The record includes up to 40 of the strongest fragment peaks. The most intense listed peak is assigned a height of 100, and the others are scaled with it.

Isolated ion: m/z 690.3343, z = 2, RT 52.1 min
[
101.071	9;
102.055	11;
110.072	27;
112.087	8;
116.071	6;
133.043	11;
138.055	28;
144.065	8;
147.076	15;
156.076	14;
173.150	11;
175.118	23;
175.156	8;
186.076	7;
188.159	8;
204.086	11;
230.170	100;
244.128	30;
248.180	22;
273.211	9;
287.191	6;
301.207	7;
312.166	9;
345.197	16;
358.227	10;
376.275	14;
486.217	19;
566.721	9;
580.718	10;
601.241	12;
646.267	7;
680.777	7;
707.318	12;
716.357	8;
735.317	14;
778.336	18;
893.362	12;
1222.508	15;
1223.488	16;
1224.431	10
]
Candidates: {"(+229.16)-SC(+57.02)TEALC(+57.02)PGR": "low"}
Fragment annotation:
[
101.071	9 (?);
102.055	11 (immonium E);
110.072	27 (?);
112.087	8 (immonium R-NH3);
116.071	6 (?);
133.043	11 (immonium C(cam));
138.055	28 (?);
144.065	8 (?);
147.076	15 (?);
156.076	14 (?);
173.150	11 (?);
175.118	23 (y1);
175.156	8 (?);
186.076	7 (?);
188.159	8 (?);
204.086	11 (?);
230.170	100 (tag ion);
244.128	30 (?);
248.180	22 (?);
273.211	9 (?);
287.191	6 (?);
301.207	7 (?);
312.166	9 (y3-NH3);
345.197	16 (?);
358.227	10 (?);
376.275	14 (?);
486.217	19 (?);
566.721	9 (?);
580.718	10 (?);
601.241	12 (?);
646.267	7 (?);
680.777	7 (?);
707.318	12 (b4);
716.357	8 (?);
735.317	14 (?);
778.336	18 (?);
893.362	12 (?);
1222.508	15 (?);
1223.488	16 (?);
1224.431	10 (?)
]

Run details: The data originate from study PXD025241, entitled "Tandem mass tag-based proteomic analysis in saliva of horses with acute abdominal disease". The origin of the sample is Equus caballus. Experimental condition: material: saliva; mixed conditions: acute abdominal disease and healthy horses with pooled internal standard. Protease: trypsin. The measurements were made on Q Exactive Plus.